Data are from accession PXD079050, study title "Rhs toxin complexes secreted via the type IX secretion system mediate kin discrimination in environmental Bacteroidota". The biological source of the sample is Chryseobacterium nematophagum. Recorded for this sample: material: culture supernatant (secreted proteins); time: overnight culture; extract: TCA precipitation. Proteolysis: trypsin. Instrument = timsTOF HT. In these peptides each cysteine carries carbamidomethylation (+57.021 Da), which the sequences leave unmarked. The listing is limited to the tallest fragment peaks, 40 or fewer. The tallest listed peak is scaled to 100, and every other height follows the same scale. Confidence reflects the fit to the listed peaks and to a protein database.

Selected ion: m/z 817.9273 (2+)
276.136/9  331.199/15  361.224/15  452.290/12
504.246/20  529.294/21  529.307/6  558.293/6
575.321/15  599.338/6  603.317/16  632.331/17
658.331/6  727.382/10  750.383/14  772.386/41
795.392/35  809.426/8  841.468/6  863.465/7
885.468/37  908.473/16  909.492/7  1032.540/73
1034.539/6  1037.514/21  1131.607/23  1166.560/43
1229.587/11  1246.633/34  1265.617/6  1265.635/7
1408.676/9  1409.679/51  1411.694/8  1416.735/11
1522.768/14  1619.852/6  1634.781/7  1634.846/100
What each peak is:
  331.199 y3 +PSK
  529.294 y5 +PT
  772.386 y7 +NE
  885.468 y8 +I
  1032.540 y9 +F
  1131.607 y10 +V
  1246.633 y11 +D
  1416.735 y13 +GL
  276.136 b3 +FAG
  504.246 b5 +LD
  603.317 b6 +V
  750.383 b7 +F
  863.465 b8 +I
  575.321 a6
  1634.846 prec
Best hit: FAGLDVFINEPTPSK
Assignment confidence: confident
Modified residues: none
Formula: C76H115N17O23
Precursor mass error: +3.0 ppm
Backbone bonds with an ion: 9 of 14
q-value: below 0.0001
Measured neutral mass: 1633.840 Da
Stretches of unproven order: F1-A2, N9-E10, P11-T12, P13-K15
Probable second peptide in the scan: IIGSVEELYNEIEK (2+), giving b6 599.338, y6 795.392, b8 841.468, y7 908.473, y8 1037.514, y9 1166.560, y10 1265.635, y12 1409.679, y13 1522.768